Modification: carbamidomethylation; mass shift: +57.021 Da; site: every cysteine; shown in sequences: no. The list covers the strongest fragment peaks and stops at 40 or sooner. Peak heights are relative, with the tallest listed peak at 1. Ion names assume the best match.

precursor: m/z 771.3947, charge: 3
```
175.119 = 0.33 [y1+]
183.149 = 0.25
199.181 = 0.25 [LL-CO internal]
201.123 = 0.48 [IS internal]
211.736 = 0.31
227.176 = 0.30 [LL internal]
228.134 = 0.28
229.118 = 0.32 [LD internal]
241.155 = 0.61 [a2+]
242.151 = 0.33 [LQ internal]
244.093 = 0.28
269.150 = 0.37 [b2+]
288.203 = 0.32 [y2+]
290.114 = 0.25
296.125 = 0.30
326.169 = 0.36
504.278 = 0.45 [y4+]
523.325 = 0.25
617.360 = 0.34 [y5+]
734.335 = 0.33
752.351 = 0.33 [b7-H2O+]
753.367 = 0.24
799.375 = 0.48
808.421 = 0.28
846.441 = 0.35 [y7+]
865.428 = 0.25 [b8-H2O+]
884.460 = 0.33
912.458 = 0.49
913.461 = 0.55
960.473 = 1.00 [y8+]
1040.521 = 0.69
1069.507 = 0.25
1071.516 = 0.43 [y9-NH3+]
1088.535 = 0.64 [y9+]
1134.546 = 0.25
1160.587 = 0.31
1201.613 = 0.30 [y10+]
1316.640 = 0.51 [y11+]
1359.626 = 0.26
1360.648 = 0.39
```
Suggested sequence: (+26)-EISPDTTLLDLQNNDISELR (moderate, 70%); something else (very low, 30%)
Measured neutral mass: 2311.162 Da

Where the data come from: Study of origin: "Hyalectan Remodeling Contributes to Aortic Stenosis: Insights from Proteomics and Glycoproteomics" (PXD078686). Sample organism: Homo sapiens. Digested with trypsin. The peptide ions were fragmented by HCD; the mass spectrometer was Q Exactive HF.